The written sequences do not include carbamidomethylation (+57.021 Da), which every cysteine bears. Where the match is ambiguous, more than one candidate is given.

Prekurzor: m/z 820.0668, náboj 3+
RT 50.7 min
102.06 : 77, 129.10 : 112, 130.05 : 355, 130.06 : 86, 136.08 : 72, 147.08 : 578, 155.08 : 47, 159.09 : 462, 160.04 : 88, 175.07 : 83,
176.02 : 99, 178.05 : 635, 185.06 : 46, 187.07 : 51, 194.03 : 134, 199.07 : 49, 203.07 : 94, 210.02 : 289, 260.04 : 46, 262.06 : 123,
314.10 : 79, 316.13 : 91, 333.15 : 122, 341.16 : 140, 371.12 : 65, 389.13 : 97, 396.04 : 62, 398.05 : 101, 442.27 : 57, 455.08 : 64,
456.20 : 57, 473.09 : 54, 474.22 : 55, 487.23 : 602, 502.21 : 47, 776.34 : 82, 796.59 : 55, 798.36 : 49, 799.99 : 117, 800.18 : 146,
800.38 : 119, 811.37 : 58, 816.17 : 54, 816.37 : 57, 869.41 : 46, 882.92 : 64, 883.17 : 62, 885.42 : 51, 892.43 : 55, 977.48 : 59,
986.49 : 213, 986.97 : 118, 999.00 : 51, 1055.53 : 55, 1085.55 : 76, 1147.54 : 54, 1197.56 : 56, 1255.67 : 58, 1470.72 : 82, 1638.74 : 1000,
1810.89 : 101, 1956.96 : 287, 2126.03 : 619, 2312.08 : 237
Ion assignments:
147.08,y1 +Q
333.15,y2 +W
487.23,y4 +PG
1956.96,y18
203.07,b2 +DS
389.13,b4 +EG
502.21,b5 +L
986.49,b10
2126.03,b21
2312.08,b22 +W
130.05,y1-NH3
316.13,y2-NH3
1055.53,y10-NH3
185.06,b2-H2O
314.10,b3-H2O
371.12,b4-H2O
869.41,b9-H2O
977.48,b19-H2O^2
1147.54,b22-H2O^2
175.07,a2
474.22,a5
155.08,internal PG
187.07,internal EG
341.16,internal PGW
102.06,imm(E)
159.09,imm(W)
Interpretation: DSEGLSQGLVDREKGLSAEPGWQ, probable, 90%
Molecular formula: C104H164N30O39
Theoretical neutral mass: 2457.1772 Da
Explained intensity: 50%
Species: Homo sapiens
Precursor neutral mass: 2457.179 Da
Order not fixed by the main ion series: D1-S2, E3-G4, S6-V10, D11-E19, P20-G21

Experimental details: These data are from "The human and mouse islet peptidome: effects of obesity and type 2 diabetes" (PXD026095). The study's record names Homo sapiens and Mus musculus. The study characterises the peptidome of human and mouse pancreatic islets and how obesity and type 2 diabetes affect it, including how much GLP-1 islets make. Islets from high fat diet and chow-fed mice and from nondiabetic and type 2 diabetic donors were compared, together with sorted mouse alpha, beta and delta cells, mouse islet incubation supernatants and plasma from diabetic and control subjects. There was no protease digestion in this experiment. The peptides were measured on Q Exactive.